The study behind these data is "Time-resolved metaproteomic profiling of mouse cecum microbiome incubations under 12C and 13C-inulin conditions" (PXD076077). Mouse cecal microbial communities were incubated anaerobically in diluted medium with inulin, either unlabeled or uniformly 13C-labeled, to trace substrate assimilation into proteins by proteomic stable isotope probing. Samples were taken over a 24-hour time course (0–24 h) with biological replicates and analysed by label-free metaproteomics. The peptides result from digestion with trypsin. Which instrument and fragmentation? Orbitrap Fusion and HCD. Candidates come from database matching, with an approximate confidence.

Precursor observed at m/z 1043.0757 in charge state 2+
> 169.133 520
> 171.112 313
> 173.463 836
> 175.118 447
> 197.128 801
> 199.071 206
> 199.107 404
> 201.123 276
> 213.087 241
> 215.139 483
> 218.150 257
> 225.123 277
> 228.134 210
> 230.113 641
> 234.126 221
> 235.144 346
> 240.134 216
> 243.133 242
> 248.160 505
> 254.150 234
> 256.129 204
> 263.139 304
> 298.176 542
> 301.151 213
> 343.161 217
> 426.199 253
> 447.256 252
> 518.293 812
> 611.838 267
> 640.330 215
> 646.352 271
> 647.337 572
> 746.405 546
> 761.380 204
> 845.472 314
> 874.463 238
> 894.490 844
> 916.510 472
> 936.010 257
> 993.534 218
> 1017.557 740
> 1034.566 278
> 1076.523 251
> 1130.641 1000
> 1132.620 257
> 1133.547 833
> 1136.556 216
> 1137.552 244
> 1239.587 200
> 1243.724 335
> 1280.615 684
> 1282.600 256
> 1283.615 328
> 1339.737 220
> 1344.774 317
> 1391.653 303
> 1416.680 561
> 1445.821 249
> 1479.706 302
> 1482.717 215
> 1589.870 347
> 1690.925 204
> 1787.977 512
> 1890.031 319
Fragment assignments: 647.337 y6, 746.405 y7, 845.472 y8, 916.510 y9, 1017.557 y10, 1130.641 y11, 1243.724 y12, 1344.774 y13, 1445.821 y14, 1589.870 y16, 1690.925 y17, 1787.977 y18, 894.490 y18++, 993.534 y20++, 197.128 b2, 298.176 b3, 640.330 b7, 1339.737 b14, 201.123 y2-H2O, 936.010 y19-H2O++, 169.133 a2, 1034.566 precursor-NH3++, 171.112 int. AV, 199.107 int. PT, 215.139 int. TI, 256.129 int. PTG, 343.161 int. PTGS
Likeliest peptide: VPTPTGSTTILTAVVNKADVT (99%)
Modified residues: none; Formula: C91H157N23O32; Error: +0.2 ppm; Bonds covered: 14 of 20; Neutral mass: 2084.137 Da; Cleavage: one end was not made by the enzyme